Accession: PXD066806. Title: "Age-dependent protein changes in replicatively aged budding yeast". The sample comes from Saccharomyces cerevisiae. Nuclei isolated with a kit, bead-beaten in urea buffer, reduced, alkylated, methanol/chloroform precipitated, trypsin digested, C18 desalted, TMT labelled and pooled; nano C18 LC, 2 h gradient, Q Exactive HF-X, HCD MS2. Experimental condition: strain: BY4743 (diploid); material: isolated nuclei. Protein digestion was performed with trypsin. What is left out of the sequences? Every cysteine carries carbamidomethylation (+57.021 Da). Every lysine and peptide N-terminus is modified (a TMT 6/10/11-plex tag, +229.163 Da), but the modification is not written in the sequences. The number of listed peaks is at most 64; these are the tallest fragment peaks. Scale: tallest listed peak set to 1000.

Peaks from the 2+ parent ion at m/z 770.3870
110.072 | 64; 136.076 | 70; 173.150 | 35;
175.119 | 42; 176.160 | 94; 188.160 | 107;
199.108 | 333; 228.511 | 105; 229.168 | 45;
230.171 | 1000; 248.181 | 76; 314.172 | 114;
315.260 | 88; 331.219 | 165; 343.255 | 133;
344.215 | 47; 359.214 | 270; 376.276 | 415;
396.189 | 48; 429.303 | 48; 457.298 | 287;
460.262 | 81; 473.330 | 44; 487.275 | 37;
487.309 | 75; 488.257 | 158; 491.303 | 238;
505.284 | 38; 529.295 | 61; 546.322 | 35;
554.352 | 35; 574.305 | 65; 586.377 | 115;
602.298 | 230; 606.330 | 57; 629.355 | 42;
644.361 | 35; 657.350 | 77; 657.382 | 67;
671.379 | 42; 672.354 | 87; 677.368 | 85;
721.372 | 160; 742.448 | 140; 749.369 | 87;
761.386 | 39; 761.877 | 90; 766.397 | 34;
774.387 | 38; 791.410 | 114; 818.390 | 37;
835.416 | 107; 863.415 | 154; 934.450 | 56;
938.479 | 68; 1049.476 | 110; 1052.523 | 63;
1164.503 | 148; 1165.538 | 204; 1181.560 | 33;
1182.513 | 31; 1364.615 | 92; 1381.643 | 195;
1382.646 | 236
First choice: EENFNADDK (confidence 99%)
PTMs: only the fixed ones
Chemical formula: C60[13C]8H104N14[15N]2O24
Intensity explained: 54%
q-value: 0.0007
Organism: Saccharomyces cerevisiae
Neutral mass: 1538.759 Da
Peptide ends: one end was not made by the enzyme
Order not shown by the fragments: none
Fragment annotation: 230.171 = cleaved tag, 331.219 = a1, 359.214 = b1, 376.276 = y1, 460.262 = a2, 488.257 = b2, 491.303 = y2, 574.305 = a3, 602.298 = b3, 606.330 = y3, 677.368 = y4, 721.372 = a4, 749.369 = b4, 761.386 = parent-H2O 2+, 761.877 = parent-NH3 2+, 774.387 = y5-NH3, 791.410 = y5, 835.416 = a5, 863.415 = b5, 934.450 = b6, 938.479 = y6, 1049.476 = b7, 1052.523 = y7, 1164.503 = b8, 1181.560 = y8